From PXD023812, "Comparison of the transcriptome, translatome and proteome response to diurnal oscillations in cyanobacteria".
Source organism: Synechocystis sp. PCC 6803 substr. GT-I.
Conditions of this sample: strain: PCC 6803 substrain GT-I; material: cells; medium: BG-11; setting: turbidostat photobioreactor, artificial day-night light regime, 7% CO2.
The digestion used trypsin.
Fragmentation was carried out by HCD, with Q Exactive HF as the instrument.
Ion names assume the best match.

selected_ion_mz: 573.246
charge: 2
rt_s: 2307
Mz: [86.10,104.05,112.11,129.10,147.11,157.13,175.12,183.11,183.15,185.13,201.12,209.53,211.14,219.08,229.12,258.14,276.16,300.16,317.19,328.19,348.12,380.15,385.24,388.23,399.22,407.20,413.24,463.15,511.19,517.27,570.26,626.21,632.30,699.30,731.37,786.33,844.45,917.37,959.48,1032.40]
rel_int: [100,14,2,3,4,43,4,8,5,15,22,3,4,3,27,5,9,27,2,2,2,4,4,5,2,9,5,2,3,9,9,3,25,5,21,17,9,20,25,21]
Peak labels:
86.10 → immonium L/I
229.12 → b2
201.12 → a2
1032.40 → y8
917.37 → y7
786.33 → y6
104.05 → immonium M
407.20 → y3
570.26 → y4
276.16 → y2
699.30 → y5
258.14 → y2-18
147.11 → y1
380.15 → int. SEY
219.08 → int. MS
129.10 → y1-18
511.19 → int. MSEY
348.12 → int. MSE
463.15 → int. DMSE
Peptide candidates: {"IDMSEYMEK": "confident, 99%"}
Modifications: none | Theoretical neutral mass: 1144.4780 Da | Matched intensity: 56%
Looks chimeric with: AIDLVDEAAAR, charge 2, m/z 572.30; its peaks: y1 175.12, b2 185.13, b3 300.16, y3 317.19, y4 388.23, b4 413.24, y5 517.27, y6 632.30, y7 731.37, y8 844.45, y9 959.48